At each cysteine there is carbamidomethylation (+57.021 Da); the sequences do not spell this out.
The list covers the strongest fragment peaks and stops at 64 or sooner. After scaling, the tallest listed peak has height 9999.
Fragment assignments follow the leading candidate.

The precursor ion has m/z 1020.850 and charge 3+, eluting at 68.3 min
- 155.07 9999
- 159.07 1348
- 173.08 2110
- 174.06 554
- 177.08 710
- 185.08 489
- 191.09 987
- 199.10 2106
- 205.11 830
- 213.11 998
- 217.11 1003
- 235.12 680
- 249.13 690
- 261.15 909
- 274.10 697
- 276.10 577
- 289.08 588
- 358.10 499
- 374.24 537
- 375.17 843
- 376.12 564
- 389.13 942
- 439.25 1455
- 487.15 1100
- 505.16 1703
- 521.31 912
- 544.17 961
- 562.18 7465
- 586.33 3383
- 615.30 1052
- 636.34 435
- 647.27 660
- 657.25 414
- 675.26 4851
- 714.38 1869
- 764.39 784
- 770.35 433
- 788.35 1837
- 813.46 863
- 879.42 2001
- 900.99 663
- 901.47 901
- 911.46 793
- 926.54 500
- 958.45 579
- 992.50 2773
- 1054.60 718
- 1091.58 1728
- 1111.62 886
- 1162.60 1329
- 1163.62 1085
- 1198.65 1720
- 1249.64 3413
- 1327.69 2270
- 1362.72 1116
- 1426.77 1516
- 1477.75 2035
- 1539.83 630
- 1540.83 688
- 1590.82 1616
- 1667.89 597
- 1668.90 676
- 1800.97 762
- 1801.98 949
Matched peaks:
ion	m/z
y2	261.15
y3	374.24
y4	521.31
y5	636.34
y6	764.39
y7	879.42
y8	992.50
y9	1091.58
y10	1162.60
y11	1249.64
y12	1362.72
y13	1477.75
y14	1590.82
y16	1800.97
y16^2	900.99
b1	174.06
b2	289.08
b3	376.12
b4	505.16
b5	562.18
b6	675.26
b7	788.35
b9	958.45
b3-H2O	358.10
b4-H2O	487.15
b5-H2O	544.17
b6-H2O	657.25
a6	647.27
int. SEG	274.10
int. DSEG	389.13
int. PLLD	439.25
y16 M+1	1801.98
Shortlist:
* [Acetyl]-MDSEGILLGMGNPLLDISAVIDQDFLNK [confident, 99%]
Share of listed intensity explained: 52% | Protein: Adenosine kinase (Q5DKU6) | Location: 1-28

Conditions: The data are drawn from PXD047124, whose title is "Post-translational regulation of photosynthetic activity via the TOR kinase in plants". The sample material stems from Nicotiana benthamiana. The sample: material: leaf; treatment: vehicle (DMSO). Proteins were digested with trypsin. Precursors were fragmented using HCD; instrument: Q Exactive.